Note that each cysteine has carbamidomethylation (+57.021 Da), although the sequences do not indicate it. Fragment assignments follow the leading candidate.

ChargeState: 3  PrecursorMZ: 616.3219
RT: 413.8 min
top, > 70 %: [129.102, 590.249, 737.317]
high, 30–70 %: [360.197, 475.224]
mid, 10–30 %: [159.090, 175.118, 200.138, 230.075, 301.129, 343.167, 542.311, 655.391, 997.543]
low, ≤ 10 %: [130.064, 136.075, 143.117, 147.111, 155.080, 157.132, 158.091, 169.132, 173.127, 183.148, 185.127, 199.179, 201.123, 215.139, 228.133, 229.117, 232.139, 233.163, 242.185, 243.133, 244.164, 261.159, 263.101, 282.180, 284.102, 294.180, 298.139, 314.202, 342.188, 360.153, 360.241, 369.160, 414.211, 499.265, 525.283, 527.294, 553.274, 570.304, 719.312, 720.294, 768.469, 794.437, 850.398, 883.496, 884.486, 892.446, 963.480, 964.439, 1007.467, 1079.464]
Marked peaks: y1-NH3+ 158.091; immonium W 159.090; y1+ 175.118; int(NI-CO) 200.138; int(LD-CO) 201.123; int(NI) 228.133; int(LD) 229.117; int(DN) 230.075; y2+ 232.139; int(LF-CO) 233.163; b2+ 242.185; int(LF) 261.159; int(FD) 263.101; int(WN) 301.129; y3-H2O+ 342.188; y3-NH3+ 343.167; y6-H2O++ 360.153; y3+ 360.197; y6++ 369.160; int(WNI) 414.211; y4+ 475.224; b8++ 499.265; b4-NH3+ 525.283; int(WNIL) 527.294; b4+ 542.311; y5+ 590.249; b5+ 655.391; y6-H2O+ 719.312; y6-NH3+ 720.294; y6+ 737.317; b6+ 768.469; y7+ 850.398; b7+ 883.496; y8+ 964.439; b8+ 997.543; y9+ 1079.464
Candidates, best first:
1. IKWNILDNLFDDQGR | very strong
Molecular formula: C83H127N23O25
Backbone bonds with an ion: 12 of 14
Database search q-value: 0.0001
Precursor neutral mass: 1845.944 Da

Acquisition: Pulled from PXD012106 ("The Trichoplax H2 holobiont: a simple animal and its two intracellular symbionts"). Sample from Trichoplax sp. H2. The sample: material: whole animals. Proteolytic enzyme: trypsin. Instrument: Q Exactive, HCD.